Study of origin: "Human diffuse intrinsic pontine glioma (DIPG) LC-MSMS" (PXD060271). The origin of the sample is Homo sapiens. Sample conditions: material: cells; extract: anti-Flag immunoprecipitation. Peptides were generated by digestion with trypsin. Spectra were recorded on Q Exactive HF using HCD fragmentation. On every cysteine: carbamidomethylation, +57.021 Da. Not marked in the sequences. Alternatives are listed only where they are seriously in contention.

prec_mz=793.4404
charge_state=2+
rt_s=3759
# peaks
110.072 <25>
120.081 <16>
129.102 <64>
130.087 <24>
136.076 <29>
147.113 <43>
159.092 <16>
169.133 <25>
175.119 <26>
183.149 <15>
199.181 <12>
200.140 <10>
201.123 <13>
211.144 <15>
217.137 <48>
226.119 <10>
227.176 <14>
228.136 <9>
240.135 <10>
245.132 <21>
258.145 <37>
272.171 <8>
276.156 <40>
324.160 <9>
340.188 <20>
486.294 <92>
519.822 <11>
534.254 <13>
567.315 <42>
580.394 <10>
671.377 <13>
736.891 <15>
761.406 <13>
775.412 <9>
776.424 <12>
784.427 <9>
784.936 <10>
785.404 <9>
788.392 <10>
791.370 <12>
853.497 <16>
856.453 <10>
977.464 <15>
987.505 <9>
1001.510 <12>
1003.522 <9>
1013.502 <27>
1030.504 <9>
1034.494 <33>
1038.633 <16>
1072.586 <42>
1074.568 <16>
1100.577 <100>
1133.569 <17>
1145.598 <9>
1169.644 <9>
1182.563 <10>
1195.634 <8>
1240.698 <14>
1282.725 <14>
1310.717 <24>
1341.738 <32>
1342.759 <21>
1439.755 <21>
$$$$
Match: IMTSDSRPIVPLEK [0.99]
Molecular formula: C69H120N18O22S
Theoretical neutral mass: 1584.8545 Da
Precursor mass error: +7.4 ppm
Matched intensity: 57%
Cleavages seen: 9 of 13
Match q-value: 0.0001
Protein: Nuclear receptor coactivator 7 (NCOA7, Q8NI08)
Location: 340-353
Taxon: Homo sapiens
Measured neutral mass: 1584.866 Da
Order taken from the database: S4-D5, S6-R7, P8-I9, P11-L12
Peak assignments: 147.113 = y1, 276.156 = y2, 486.294 = y4, 1038.633 = y9, 519.822 = y9++, 1240.698 = y11, 1341.738 = y12, 671.377 = y12++, 736.891 = y13++, 245.132 = b2, 791.370 = b7, 1001.510 = b9, 1100.577 = b10, 1310.717 = b12, 1439.755 = b13, 129.102 = y1-H2O, 130.087 = y1-NH3, 258.145 = y2-H2O, 217.137 = a2, 1072.586 = a10, 1282.725 = a12, 784.427 = parent-H2O++, 183.149 = internal PI-CO, 211.144 = internal PI, 340.188 = internal PLE, 784.936 = parent-H2O++ isotope